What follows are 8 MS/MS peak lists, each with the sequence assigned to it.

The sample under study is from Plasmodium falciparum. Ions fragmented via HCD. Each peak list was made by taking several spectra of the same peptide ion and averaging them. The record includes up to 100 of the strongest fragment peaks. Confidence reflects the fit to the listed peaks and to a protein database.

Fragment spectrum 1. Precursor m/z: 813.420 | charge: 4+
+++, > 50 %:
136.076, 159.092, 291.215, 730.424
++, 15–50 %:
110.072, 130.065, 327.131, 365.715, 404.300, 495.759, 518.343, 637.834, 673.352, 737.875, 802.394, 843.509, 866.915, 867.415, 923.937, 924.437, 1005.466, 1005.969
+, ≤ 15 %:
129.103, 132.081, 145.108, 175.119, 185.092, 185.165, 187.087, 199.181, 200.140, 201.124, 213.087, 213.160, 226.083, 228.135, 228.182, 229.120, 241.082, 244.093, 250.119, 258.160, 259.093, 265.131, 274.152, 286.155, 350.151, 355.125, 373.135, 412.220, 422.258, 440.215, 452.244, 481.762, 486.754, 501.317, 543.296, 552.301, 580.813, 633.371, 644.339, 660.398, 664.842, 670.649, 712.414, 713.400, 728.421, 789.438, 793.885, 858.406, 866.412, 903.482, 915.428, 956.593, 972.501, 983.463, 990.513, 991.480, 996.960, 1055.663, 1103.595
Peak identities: 291.215 [y_1+ +K[iTRAQ4plex]] | 404.300 [y_2+ +L] | 518.343 [y_3+ +N] | 633.371 [y_4+ +D] | 730.424 [y_5+ +P] | 365.715 [y_5++] | 843.509 [y_6+ +L] | 422.258 [y_6++] | 956.593 [y_7+ +L] | 1055.663 [y_8+ +V] | 274.152 [b_1+ +[iTRAQ4plex]-E] | 660.398 [b_3+ +K[iTRAQ4plex]N] | 789.438 [b_4+ +E] | 903.482 [b_5+ +N] | 452.244 [b_5++] | 990.513 [b_6+ +S] | 495.759 [b_6++] | 1103.595 [b_7+ +I] | 552.301 [b_7++] | 580.813 [b_8++ +G] | 637.834 [b_9++ +N] | 673.352 [b_10++ +A] | 737.875 [b_11++ +E] | 802.394 [b_12++ +E] | 866.915 [b_13++ +E] | 923.937 [b_14++ +N] | 1005.466 [b_15++ +Y] | 501.317 [y_3-NH3+] | 712.414 [y_5-H2O+] | 713.400 [y_5-NH3+] | 972.501 [b_6-H2O+] | 486.754 [b_6-H2O++] | 543.296 [b_7-H2O++] | 664.842 [b_10-NH3++] | 793.885 [b_12-NH3++] | 858.406 [b_13-NH3++] | 915.428 [b_14-NH3++] | 996.960 [b_15-NH3++] | 185.092 [int(PD-CO)] | 185.165 [int(VL-CO)] | 200.140 [int(NL-CO)] | 201.124 [int(SI)] | 213.087 [int(PD)] | 213.160 [int(VL)] | 226.083 [int(NE-H2O)] | 228.135 [int(NL)] | 241.082 [int(EE-H2O)] | 244.093 [int(NE)] | 258.160 [int(WV-CO)] | 259.093 [int(EE)] | 286.155 [int(WV)] | 327.131 [int(PDN)] | 350.151 [int(YW)] | 355.125 [int(EEN-H2O)] | 373.135 [int(EEN)] | 440.215 [int(LPDN)] | 136.076 [imm(Y)] | 159.092 [imm(W)] | 145.108 [cleaved tag] | 867.415 [b_13++ isotope] | 924.437 [b_14++ isotope] | 1005.969 [b_15++ isotope]
Sequence: [iTRAQ4plex]-EK[iTRAQ4plex]NENSIGNAEEENYWVLLPDNLK[iTRAQ4plex] [99%]
Modifications: an iTRAQ 4-plex tag on the N-terminus, an iTRAQ 4-plex tag on K2 and an iTRAQ 4-plex tag on K24; Formula: C135[13C]9H224N35[15N]3O47; Intensity explained: 87%

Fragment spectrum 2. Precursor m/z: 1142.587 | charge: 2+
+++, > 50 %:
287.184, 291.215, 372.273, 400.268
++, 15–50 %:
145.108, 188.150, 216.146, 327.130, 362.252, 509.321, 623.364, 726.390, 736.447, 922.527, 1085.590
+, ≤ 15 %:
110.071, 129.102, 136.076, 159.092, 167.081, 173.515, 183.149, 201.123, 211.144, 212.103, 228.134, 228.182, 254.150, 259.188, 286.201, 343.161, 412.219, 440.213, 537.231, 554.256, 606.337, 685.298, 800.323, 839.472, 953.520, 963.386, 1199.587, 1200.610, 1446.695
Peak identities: 291.215 [y_1+ +K[iTRAQ4plex]] | 362.252 [y_2+ +A] | 509.321 [y_3+ +F] | 623.364 [y_4+ +N] | 736.447 [y_5+ +L] | 922.527 [y_6+ +W] | 1085.590 [y_7+ +Y] | 1200.610 [y_8+ +D] | 216.146 [b_1+ +[iTRAQ4plex]-A] | 287.184 [b_2+ +A] | 400.268 [b_3+ +L] | 726.390 [b_6+ +PND] | 839.472 [b_7+ +I] | 953.520 [b_8+ +N] | 1199.587 [b_10+ +MD] | 606.337 [y_4-NH3+] | 188.150 [a_1+] | 259.188 [a_2+] | 372.273 [a_3+] | 183.149 [int(LP-CO)] | 211.144 [int(LP)] | 212.103 [int(PN)] | 228.134 [int(IN)] | 327.130 [int(PND)] | 343.161 [int(NDI)] | 440.213 [int(LPND)] | 554.256 [int(PNDIN)] | 685.298 [int(PNDINM)] | 136.076 [imm(Y)] | 159.092 [imm(W)] | 145.108 [cleaved tag]
Sequence: [iTRAQ4plex]-AALPNDINMDYWLNFAK[iTRAQ4plex] [99%]
Modifications: an iTRAQ 4-plex tag on the N-terminus and an iTRAQ 4-plex tag on K17; Formula: C100[13C]6H158N24[15N]2O28S; Intensity explained: 91%

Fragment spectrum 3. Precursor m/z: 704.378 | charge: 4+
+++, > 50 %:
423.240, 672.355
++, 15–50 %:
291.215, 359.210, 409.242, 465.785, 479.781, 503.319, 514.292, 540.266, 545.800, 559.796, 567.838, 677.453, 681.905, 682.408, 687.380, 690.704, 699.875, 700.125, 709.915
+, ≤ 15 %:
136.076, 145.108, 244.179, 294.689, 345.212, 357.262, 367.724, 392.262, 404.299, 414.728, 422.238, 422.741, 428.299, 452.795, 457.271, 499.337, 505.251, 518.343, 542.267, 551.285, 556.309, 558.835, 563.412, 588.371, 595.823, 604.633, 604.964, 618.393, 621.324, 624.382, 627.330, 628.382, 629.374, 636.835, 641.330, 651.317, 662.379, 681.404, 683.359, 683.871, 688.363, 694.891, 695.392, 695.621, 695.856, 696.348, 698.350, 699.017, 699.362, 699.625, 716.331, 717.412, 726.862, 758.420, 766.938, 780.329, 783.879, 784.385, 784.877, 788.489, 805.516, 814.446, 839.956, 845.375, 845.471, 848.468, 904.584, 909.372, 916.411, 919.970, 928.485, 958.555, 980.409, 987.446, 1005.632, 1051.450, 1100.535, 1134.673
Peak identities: 291.215 [y_1+ +K[iTRAQ4plex]] | 563.412 [y_2+ +K[iTRAQ4plex]] | 677.453 [y_3+ +N] | 805.516 [y_4+ +Q] | 904.584 [y_5+ +V] | 452.795 [y_5++] | 1005.632 [y_6+ +T] | 503.319 [y_6++] | 1134.673 [y_7+ +E] | 567.838 [y_7++] | 624.382 [y_8++ +I] | 681.404 [y_9++ +N] | 709.915 [y_10++ +G] | 766.938 [y_11++ +N] | 848.468 [y_12++ +Y] | 928.485 [y_13++ +C[Carbamidomethyl]] | 788.489 [y_4-NH3+] | 558.835 [y_7-H2O++] | 758.420 [y_11-NH3++] | 839.956 [y_12-NH3++] | 919.970 [y_13-NH3++] | 414.728 [b_5-H2O++] | 551.285 [b_7-H2O++] | 699.875 [precursor-H2O++++] | 700.125 [precursor-NH3++++] | 136.076 [imm(Y)] | 145.108 [cleaved tag]
Sequence: [iTRAQ4plex]-GK[iTRAQ4plex]DEQIC[Carbamidomethyl]YNGNIETVQNK[iTRAQ4plex]K[iTRAQ4plex] [98%]
Modifications: an iTRAQ 4-plex tag on the N-terminus, an iTRAQ 4-plex tag on K2, carbamidomethylation on C7, an iTRAQ 4-plex tag on K18 and an iTRAQ 4-plex tag on K19; Formula: C109[13C]12H200N32[15N]4O38S; Intensity explained: 26%

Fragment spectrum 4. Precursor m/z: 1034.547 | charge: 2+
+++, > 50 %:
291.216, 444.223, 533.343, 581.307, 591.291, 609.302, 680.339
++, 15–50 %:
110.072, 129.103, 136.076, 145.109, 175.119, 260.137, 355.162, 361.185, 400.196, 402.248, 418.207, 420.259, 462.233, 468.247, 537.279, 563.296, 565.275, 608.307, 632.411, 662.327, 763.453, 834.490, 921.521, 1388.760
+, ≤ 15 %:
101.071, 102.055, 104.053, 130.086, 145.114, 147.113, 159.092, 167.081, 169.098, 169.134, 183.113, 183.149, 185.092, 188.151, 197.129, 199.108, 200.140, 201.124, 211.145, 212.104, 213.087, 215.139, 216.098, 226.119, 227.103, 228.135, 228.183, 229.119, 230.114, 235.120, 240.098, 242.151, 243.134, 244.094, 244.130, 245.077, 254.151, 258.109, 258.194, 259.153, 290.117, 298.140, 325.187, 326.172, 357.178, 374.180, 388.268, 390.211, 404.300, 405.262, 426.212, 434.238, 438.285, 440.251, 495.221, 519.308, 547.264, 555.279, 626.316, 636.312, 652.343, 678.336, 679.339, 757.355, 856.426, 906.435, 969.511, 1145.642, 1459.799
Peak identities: 291.216 [y_1+ +K[iTRAQ4plex]] | 420.259 [y_2+ +E] | 533.343 [y_3+ +L] | 632.411 [y_4+ +V] | 763.453 [y_5+ +M] | 834.490 [y_6+ +A] | 921.521 [y_7+ +S] | 1388.760 [y_11+] | 1459.799 [y_12+ +A] | 260.137 [b_1+ +[iTRAQ4plex]-D] | 361.185 [b_2+ +T] | 462.233 [b_3+ +T] | 609.302 [b_4+ +F] | 680.339 [b_5+ +A] | 906.435 [b_7+ +PE] | 402.248 [y_2-H2O+] | 1145.642 [y_9-NH3+] | 444.223 [b_3-H2O+] | 591.291 [b_4-H2O+] | 662.327 [b_5-H2O+] | 434.238 [a_3+] | 581.307 [a_4+] | 652.343 [a_5+] | 169.098 [int(AP)] | 183.113 [int(IS-H2O)] | 199.108 [int(PE-CO)] | 201.124 [int(IS)] | 215.139 [int(LE-CO)] | 227.103 [int(PE)] | 230.114 [int(EQ-CO)] | 240.098 [int(EQ-H2O)] | 242.151 [int(QI)] | 243.134 [int(LE)] | 258.109 [int(EQ)] | 290.117 [int(SAM)] | 298.140 [int(APE)] | 355.162 [int(PEQ)] | 468.247 [int(PEQI)] | 555.279 [int(PEQIS)] | 626.316 [int(PEQISA)] | 101.071 [imm(Q)] | 102.055 [imm(E)] | 104.053 [imm(M)] | 145.109 [cleaved tag]
Sequence: [iTRAQ4plex]-DTTFAPEQISAMVLEK[iTRAQ4plex] [99%]
Modifications: an iTRAQ 4-plex tag on the N-terminus and an iTRAQ 4-plex tag on K16; Formula: C86[13C]6H150N20[15N]2O29S; Intensity explained: 67%

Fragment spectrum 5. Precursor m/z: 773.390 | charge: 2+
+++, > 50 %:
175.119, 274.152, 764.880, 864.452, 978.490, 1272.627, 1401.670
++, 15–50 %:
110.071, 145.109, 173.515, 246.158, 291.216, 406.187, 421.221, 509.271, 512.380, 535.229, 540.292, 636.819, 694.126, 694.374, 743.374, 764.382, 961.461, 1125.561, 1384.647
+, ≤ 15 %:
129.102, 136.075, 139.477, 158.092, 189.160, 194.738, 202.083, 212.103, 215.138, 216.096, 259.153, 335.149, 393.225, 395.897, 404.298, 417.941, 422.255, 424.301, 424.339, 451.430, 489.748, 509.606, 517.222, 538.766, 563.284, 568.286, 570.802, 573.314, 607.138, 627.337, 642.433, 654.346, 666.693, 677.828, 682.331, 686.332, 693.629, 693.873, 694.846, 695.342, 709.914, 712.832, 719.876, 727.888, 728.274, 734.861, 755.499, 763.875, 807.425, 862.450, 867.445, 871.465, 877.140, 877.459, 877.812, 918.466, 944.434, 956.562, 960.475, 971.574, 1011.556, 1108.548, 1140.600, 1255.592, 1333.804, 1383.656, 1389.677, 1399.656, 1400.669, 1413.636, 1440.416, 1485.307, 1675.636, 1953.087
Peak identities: 175.119 [y_1+ +R] | 335.149 [y_2+ +C[Carbamidomethyl]] | 406.187 [y_3+ +A] | 535.229 [y_4+ +E] | 807.425 [y_5+ +K[iTRAQ4plex]] | 864.452 [y_6+ +G] | 978.490 [y_7+ +N] | 489.748 [y_7++] | 1125.561 [y_8+ +F] | 563.284 [y_8++] | 1272.627 [y_9+ +F] | 636.819 [y_9++] | 274.152 [b_1+ +[iTRAQ4plex]-E] | 421.221 [b_2+ +F] | 568.286 [b_3+ +F] | 682.331 [b_4+ +N] | 1011.556 [b_6+ +GK[iTRAQ4plex]] | 1140.600 [b_7+ +E] | 570.802 [b_7++] | 686.332 [b_9++ +AC[Carbamidomethyl]] | 158.092 [y_1-NH3+] | 517.222 [y_4-H2O+] | 960.475 [y_7-H2O+] | 961.461 [y_7-NH3+] | 1255.592 [y_9-NH3+] | 246.158 [a_1+] | 393.225 [a_2+] | 540.292 [a_3+] | 654.346 [a_4+] | 764.382 [precursor-H2O++] | 764.880 [precursor-NH3++] | 573.314 [int(NGK[iTRAQ4plex]E)] | 145.109 [cleaved tag]
Sequence: [iTRAQ4plex]-EFFNGK[iTRAQ4plex]EAC[Carbamidomethyl]R [99%]
Modifications: an iTRAQ 4-plex tag on the N-terminus, an iTRAQ 4-plex tag on K6 and carbamidomethylation on C9; Formula: C62[13C]6H104N18[15N]2O19S; Intensity explained: 55%

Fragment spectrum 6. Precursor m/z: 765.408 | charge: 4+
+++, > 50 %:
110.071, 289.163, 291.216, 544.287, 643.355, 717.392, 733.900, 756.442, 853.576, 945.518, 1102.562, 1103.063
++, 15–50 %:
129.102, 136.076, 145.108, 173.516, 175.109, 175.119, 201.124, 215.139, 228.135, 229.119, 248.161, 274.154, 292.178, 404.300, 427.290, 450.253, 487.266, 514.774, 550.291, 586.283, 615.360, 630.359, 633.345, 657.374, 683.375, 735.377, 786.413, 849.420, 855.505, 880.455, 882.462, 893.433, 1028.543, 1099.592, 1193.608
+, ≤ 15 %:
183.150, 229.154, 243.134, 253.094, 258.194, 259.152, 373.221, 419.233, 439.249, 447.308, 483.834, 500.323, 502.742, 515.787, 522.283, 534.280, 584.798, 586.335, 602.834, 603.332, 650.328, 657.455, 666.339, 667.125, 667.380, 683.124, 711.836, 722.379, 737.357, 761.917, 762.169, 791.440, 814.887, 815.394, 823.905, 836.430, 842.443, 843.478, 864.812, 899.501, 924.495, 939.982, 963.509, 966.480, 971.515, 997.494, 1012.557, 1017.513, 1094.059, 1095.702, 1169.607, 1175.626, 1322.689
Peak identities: 175.119 [y_1+ +R] | 289.163 [y_2+ +N] | 630.359 [y_5+ +IID] | 717.392 [y_6+ +S] | 880.455 [y_7+ +Y] | 1017.513 [y_8+ +H] | 882.462 [y_13++] | 939.982 [y_14++ +D] | 997.494 [y_15++ +D] | 1102.562 [y_17++ +PI] | 735.377 [y_17+++] | 274.154 [b_1+ +[iTRAQ4plex]-E] | 373.221 [b_2+ +V] | 487.266 [b_3+ +N] | 544.287 [b_4+ +G] | 643.355 [b_5+ +V] | 756.442 [b_6+ +L] | 855.505 [b_7+ +V] | 737.357 [y_12-H2O++] | 1094.059 [y_17-NH3++] | 1012.557 [b_16-H2O++] | 615.360 [a_5+] | 842.443 [int(PIDDK[iTRAQ4plex]E)] | 110.071 [imm(H)] | 136.076 [imm(Y)] | 145.108 [cleaved tag] | 1103.063 [y_17++ isotope]
Sequence: [iTRAQ4plex]-EVNGVLVPIDDK[iTRAQ4plex]ELMTHYSIIDNR [99%]
Modifications: an iTRAQ 4-plex tag on the N-terminus and an iTRAQ 4-plex tag on K12; Formula: C129[13C]6H220N34[15N]2O42S; Intensity explained: 43%

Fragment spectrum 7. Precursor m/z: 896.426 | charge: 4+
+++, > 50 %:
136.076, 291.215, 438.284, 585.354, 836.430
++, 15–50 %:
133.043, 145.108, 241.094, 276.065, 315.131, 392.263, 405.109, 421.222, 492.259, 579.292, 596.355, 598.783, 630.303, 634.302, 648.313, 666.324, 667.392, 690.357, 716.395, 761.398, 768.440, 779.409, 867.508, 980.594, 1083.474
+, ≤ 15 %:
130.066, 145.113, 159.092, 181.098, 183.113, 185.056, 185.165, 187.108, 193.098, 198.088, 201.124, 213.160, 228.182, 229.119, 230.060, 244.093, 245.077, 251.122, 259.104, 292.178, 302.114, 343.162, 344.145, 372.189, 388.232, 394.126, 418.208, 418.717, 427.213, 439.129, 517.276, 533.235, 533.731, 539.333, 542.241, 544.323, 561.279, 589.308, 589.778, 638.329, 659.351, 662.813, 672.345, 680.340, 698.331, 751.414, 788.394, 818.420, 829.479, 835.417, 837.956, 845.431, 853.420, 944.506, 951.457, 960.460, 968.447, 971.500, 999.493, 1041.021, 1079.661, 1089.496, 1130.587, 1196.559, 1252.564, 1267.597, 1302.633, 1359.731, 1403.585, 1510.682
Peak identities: 291.215 [y_1+ +K[iTRAQ4plex]] | 438.284 [y_2+ +F] | 585.354 [y_3+ +F] | 716.395 [y_4+ +M] | 829.479 [y_5+ +L] | 944.506 [y_6+ +D] | 1130.587 [y_7+ +W] | 1302.633 [y_9+ +GD] | 1041.021 [y_14++] | 292.178 [b_1+ +[iTRAQ4plex]-F] | 421.222 [b_2+ +E] | 492.259 [b_3+ +A] | 579.292 [b_4+ +S] | 666.324 [b_5+ +S] | 779.409 [b_6+ +L] | 836.430 [b_7+ +G] | 999.493 [b_8+ +Y] | 1403.585 [b_11+ +C[Carbamidomethyl]DE] | 561.279 [b_4-H2O+] | 648.313 [b_5-H2O+] | 761.398 [b_6-H2O+] | 818.420 [b_7-H2O+] | 638.329 [a_5+] | 751.414 [a_6+] | 971.500 [a_8+] | 183.113 [int(SL-H2O)] | 201.124 [int(SL)] | 229.119 [int(EV)] | 245.077 [int(DE)] | 276.065 [int(C[Carbamidomethyl]D)] | 302.114 [int(DW)] | 344.145 [int(DEV)] | 388.232 [int(DK[iTRAQ4plex])] | 405.109 [int(C[Carbamidomethyl]DE)] | 439.129 [int(YC[Carbamidomethyl]D)] | 517.276 [int(EDK[iTRAQ4plex])] | 544.323 [int(DK[iTRAQ4plex]VG)] | 680.340 [int(YEDK[iTRAQ4plex])] | 133.043 [imm(C(cam))] | 136.076 [imm(Y)] | 159.092 [imm(W)] | 145.108 [cleaved tag]
Sequence: [iTRAQ4plex]-FEASSLGYC[Carbamidomethyl]DEVYEDK[iTRAQ4plex]VGDWDLMFFK[iTRAQ4plex] [99%]
Modifications: an iTRAQ 4-plex tag on the N-terminus, carbamidomethylation on C9, an iTRAQ 4-plex tag on K16 and an iTRAQ 4-plex tag on K26; Formula: C156[13C]9H236N33[15N]3O49S2; Intensity explained: 57%

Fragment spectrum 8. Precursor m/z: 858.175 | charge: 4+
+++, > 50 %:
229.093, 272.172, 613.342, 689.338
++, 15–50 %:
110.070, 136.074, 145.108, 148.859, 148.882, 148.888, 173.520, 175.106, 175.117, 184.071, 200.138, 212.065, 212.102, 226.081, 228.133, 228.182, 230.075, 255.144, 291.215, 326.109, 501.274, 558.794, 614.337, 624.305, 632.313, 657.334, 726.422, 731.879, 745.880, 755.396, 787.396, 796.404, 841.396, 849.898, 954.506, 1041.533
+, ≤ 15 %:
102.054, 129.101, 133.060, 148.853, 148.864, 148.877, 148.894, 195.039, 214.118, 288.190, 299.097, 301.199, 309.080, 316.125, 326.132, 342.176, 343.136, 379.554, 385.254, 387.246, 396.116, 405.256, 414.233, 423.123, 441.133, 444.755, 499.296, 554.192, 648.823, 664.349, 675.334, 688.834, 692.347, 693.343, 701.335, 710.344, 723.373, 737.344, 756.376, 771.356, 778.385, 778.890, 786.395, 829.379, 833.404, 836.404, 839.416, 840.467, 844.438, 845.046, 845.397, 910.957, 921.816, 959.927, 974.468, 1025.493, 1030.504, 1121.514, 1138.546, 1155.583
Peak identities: 175.117 [y_1+ +R] | 272.172 [y_2+ +P] | 385.254 [y_3+ +L] | 499.296 [y_4+ +N] | 613.342 [y_5+ +N] | 726.422 [y_6+ +I] | 840.467 [y_7+ +N] | 954.506 [y_8+ +N] | 1041.533 [y_9+ +S] | 1155.583 [y_10+ +N] | 692.347 [y_12++ +NN] | 501.274 [b_3+ +[iTRAQ4plex]-ENI] | 387.246 [b_4++ +K[iTRAQ4plex]] | 444.755 [b_5++ +D] | 558.794 [b_7++ +NN] | 632.313 [b_8++ +M[Oxidation]] | 689.338 [b_9++ +N] | 745.880 [b_10++ +I] | 796.404 [b_11++ +T] | 255.144 [y_2-NH3+] | 1138.546 [y_10-NH3+] | 910.957 [y_16-H2O++] | 787.396 [b_11-H2O++] | 844.438 [b_12-NH3++] | 316.125 [int(NNS)] | 342.176 [int(INN)] | 343.136 [int(NNN)] | 102.054 [imm(E)] | 145.108 [cleaved tag] | 614.337 [y_5+ isotope]
Sequence: [iTRAQ4plex]-ENIK[iTRAQ4plex]DNNM[Oxidation]NITINNNNNNSNNINNLPR [99%]
Modifications: an iTRAQ 4-plex tag on the N-terminus, an iTRAQ 4-plex tag on K4 and oxidation on M8; Formula: C132[13C]6H229N47[15N]2O51S; Intensity explained: 39%